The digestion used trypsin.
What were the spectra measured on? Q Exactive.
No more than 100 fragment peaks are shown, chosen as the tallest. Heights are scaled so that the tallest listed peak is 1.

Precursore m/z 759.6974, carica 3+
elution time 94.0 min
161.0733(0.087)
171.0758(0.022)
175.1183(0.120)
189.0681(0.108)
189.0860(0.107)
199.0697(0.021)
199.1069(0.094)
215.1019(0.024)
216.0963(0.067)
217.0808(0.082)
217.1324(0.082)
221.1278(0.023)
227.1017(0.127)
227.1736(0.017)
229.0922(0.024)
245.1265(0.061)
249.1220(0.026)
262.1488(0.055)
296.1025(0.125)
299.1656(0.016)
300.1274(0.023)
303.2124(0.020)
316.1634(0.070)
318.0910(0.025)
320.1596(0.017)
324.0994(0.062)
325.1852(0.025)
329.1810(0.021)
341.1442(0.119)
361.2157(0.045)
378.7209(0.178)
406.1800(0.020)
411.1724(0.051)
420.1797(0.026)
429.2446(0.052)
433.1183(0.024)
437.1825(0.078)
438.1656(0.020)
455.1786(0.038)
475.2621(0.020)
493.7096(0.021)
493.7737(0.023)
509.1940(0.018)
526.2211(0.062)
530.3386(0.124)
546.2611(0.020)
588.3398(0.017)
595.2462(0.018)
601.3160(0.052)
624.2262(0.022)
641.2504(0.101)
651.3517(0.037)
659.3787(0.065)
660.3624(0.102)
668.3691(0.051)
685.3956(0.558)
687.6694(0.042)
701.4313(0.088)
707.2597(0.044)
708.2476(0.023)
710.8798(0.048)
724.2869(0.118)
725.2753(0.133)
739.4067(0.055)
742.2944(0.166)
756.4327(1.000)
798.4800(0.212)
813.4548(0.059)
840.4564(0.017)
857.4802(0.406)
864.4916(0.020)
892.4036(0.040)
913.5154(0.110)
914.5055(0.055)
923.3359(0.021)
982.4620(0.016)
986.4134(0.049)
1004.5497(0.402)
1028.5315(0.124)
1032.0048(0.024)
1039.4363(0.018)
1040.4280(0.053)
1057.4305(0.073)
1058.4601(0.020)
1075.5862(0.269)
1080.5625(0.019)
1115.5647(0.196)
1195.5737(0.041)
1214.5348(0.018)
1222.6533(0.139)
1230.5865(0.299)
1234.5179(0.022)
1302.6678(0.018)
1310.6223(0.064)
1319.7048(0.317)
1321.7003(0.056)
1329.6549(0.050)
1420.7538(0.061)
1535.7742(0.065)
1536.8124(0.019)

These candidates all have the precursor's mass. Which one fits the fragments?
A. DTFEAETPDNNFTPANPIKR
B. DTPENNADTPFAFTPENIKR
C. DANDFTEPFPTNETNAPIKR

It's B: DTPENNADTPFAFTPENIKR.

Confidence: 99%
Marked peaks: 175.1183 -> y1, 303.2124 -> y2, 530.3386 -> y4, 659.3787 -> y5, 756.4327 -> y6, 378.7209 -> y6 2+, 857.4802 -> y7, 429.2446 -> y7 2+, 1004.5497 -> y8, 1075.5862 -> y9, 1222.6533 -> y10, 1319.7048 -> y11, 660.3624 -> y11 2+, 1420.7538 -> y12, 710.8798 -> y12 2+, 1535.7742 -> y13, 687.6694 -> y18 3+, 217.0808 -> b2, 742.2944 -> b7, 739.4067 -> y6-NH3, 840.4564 -> y7-NH3, 493.7737 -> y8-H2O 2+, 1302.6678 -> y11-NH3, 651.3517 -> y11-H2O 2+, 199.0697 -> b2-H2O, 724.2869 -> b7-H2O, 725.2753 -> b7-NH3, 189.0860 -> a2, 199.1069 -> int(TP), 217.1324 -> int(PF-CO), 221.1278 -> int(FT-CO), 227.1017 -> int(PE), 229.0922 -> int(NN), 245.1265 -> int(PF), 249.1220 -> int(FT), 300.1274 -> int(NNA), 316.1634 -> int(PFA), 320.1596 -> int(AFT), 341.1442 -> int(PEN), 526.2211 -> int(PENNA), 641.2504 -> int(PENNAD)